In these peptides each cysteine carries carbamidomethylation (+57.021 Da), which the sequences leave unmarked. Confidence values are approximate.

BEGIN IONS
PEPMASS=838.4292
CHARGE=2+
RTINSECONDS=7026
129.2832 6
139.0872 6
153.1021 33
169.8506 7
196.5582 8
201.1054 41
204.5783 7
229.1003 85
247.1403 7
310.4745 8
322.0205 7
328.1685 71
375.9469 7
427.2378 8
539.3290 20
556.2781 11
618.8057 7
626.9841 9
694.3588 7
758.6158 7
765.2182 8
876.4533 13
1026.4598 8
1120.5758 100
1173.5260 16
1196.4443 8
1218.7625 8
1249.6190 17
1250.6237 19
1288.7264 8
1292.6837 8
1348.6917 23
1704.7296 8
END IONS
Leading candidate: PMVVEPFSSYPPLGR, 0.90
PTMs: none; Mass error: -0.1 ppm; Matched intensity: 67%; Bonds covered: 6 of 14; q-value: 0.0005; Precursor neutral mass: 1674.844 Da; Residues the ladder does not order: P1-M2, P6-F7, S8-Y10, P11-R15
Fragment annotation:
201.1054 → a2
229.1003 → b2
328.1685 → b3
427.2378 → b4
539.3290 → y5
556.2781 → b5
876.4533 → y8
1120.5758 → y10
1249.6190 → y11
1250.6237 → y11+i
1348.6917 → y12

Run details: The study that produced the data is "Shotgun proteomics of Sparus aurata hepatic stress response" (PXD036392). The sample was obtained from Sparus aurata. Conditions of this sample: material: liver; trial: hypoxia; time: 48 h. Peptides were produced with trypsin as the protease. The instrument in this experiment was Q Exactive.